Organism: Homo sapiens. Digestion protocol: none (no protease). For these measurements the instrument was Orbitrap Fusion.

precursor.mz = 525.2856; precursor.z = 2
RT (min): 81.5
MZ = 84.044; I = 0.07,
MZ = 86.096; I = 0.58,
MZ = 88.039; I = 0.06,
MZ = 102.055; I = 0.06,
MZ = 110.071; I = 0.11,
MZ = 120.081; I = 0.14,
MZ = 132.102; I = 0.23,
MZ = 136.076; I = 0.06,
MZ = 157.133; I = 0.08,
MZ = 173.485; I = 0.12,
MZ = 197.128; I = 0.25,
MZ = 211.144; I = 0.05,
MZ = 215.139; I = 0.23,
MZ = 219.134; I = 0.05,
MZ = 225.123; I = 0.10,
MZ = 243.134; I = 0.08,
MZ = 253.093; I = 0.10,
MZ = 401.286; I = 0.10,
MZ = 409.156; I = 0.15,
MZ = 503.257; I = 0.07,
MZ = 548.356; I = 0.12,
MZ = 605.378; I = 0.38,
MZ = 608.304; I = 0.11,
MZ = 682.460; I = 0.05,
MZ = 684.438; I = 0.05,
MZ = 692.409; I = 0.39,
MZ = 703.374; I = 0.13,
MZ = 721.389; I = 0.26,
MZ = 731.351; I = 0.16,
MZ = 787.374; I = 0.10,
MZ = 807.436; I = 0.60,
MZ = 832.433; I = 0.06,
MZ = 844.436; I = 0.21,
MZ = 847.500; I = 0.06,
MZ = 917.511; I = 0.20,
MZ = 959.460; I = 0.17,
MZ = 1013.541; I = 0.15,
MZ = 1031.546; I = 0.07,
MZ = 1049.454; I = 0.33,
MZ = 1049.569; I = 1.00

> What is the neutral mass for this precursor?
Taking the proton mass 1.00728 off the m/z and then multiplying by 2 gives 1048.557 Da.

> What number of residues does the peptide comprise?
9 residues in total.

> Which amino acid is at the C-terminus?
Leucine or isoleucine, L/I.

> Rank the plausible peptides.
ELDSGFRLL, 99%

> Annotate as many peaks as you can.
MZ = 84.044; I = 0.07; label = E-H2O immonium,
MZ = 86.096; I = 0.58; label = L/I immonium,
MZ = 88.039; I = 0.06; label = D immonium,
MZ = 102.055; I = 0.06; label = a1+,
MZ = 110.071; I = 0.11; label = ?,
MZ = 120.081; I = 0.14; label = F immonium,
MZ = 132.102; I = 0.23; label = y1+,
MZ = 136.076; I = 0.06; label = ?,
MZ = 157.133; I = 0.08; label = ?,
MZ = 173.485; I = 0.12; label = ?,
MZ = 197.128; I = 0.25; label = ?,
MZ = 211.144; I = 0.05; label = ?,
MZ = 215.139; I = 0.23; label = a2+,
MZ = 219.134; I = 0.05; label = ?,
MZ = 225.123; I = 0.10; label = b2-H2O+,
MZ = 243.134; I = 0.08; label = b2+,
MZ = 253.093; I = 0.10; label = ?,
MZ = 401.286; I = 0.10; label = y3+,
MZ = 409.156; I = 0.15; label = ?,
MZ = 503.257; I = 0.07; label = ?,
MZ = 548.356; I = 0.12; label = y4+,
MZ = 605.378; I = 0.38; label = y5+,
MZ = 608.304; I = 0.11; label = ?,
MZ = 682.460; I = 0.05; label = ?,
MZ = 684.438; I = 0.05; label = ?,
MZ = 692.409; I = 0.39; label = y6+,
MZ = 703.374; I = 0.13; label = ?,
MZ = 721.389; I = 0.26; label = ?,
MZ = 731.351; I = 0.16; label = ?,
MZ = 787.374; I = 0.10; label = b7-H2O+,
MZ = 807.436; I = 0.60; label = y7+,
MZ = 832.433; I = 0.06; label = ?,
MZ = 844.436; I = 0.21; label = ?,
MZ = 847.500; I = 0.06; label = ?,
MZ = 917.511; I = 0.20; label = ?,
MZ = 959.460; I = 0.17; label = ?,
MZ = 1013.541; I = 0.15; label = ?,
MZ = 1031.546; I = 0.07; label = ?,
MZ = 1049.454; I = 0.33; label = ?,
MZ = 1049.569; I = 1.00; label = p+